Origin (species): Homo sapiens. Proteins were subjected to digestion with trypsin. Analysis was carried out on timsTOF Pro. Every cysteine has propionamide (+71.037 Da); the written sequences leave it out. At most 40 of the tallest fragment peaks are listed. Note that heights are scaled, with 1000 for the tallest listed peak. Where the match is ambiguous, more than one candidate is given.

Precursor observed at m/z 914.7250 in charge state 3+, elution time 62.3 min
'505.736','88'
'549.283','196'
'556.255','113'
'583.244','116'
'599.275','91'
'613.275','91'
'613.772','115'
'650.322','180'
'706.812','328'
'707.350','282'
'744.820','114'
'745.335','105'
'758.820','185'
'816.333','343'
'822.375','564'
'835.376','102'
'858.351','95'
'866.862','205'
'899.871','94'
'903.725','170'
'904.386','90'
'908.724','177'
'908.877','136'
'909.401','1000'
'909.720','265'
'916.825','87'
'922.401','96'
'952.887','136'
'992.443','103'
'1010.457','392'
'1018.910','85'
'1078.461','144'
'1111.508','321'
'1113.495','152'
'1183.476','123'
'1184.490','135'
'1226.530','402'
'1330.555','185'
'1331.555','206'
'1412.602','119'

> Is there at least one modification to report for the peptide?
No, nothing to report.

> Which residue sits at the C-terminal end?
R = arginine.

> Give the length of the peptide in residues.
24 amino acid residues.

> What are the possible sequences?
SAYGFHTASSCFWDTTSDGTCTVR
P(correct): 99%

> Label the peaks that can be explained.
y8 (909.401), y7 (822.375), y11 (1226.530), y9 (1010.457), b14^2 (816.333), y12^2 (706.812), y10 (1111.508), y6 (707.350), b12 13C (1331.555), b15^2 (866.862), y4 (549.283), b12 (1330.555), b13^2 (758.820), y5 (650.322), p-18^3 (908.724), b21^2 (1184.490), b11 (1183.476), y12 (1412.602), b11-18^2 (583.244), y11^2 (613.772), y10^2 (556.255), y9-18 (992.443), b8 (835.376), b9 (922.401), y14-18^2 (858.351), b9-18 (904.386), y9^2 (505.736)